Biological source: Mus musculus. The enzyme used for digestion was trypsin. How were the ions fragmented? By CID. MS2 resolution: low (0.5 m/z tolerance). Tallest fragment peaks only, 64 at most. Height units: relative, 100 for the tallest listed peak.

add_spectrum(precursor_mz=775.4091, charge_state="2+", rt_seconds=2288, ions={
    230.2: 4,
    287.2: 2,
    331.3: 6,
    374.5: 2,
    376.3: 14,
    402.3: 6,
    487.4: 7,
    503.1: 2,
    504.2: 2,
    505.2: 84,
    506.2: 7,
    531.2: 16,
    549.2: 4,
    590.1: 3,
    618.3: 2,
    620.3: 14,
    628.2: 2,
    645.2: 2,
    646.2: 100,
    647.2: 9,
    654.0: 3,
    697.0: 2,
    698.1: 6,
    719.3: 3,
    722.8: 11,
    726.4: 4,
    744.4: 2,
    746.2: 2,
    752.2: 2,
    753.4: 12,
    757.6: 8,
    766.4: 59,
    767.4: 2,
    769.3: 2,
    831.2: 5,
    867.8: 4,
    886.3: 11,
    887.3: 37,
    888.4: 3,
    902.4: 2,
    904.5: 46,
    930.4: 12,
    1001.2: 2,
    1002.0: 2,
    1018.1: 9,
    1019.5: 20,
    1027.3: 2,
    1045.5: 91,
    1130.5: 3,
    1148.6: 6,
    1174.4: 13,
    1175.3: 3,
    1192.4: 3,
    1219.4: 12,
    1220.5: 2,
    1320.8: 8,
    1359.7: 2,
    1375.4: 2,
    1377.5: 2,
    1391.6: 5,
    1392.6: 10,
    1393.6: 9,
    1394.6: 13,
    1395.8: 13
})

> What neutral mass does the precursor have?
1548.804 Da, obtained as 2 × (m/z − 1.00728).

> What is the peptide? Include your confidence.
(+229.16)-TAEDQGVDEK(+229.16)
Confidence in the match: 99%

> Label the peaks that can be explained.
331.3: b(1) | 376.3: y(1) | 402.3: b(2) | 487.4: y(2)-H2O | 503.1: a(3) | 505.2: y(2) | 506.2: y(2) isotope | 531.2: b(3) | 618.3: a(4) | 620.3: y(3) | 628.2: b(4)-H2O | 646.2: b(4) | 647.2: b(4) isotope | 719.3: y(4) | 766.4: p-H2O++ | 831.2: b(6) | 902.4: a(7) | 904.5: y(6) | 930.4: b(7) | 1019.5: y(7) | 1045.5: b(8) | 1130.5: y(8)-H2O | 1148.6: y(8) | 1174.4: b(9) | 1175.3: b(9) isotope | 1219.4: y(9) | 1220.5: y(9) isotope

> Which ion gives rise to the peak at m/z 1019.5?
Ion y(7) is the peak at m/z 1019.5: the last 7 residues (DQGVDEK), charge 1+.

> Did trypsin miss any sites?
None.

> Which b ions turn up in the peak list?
b1, b2, b3, b4, b6, b7, b8 and b9.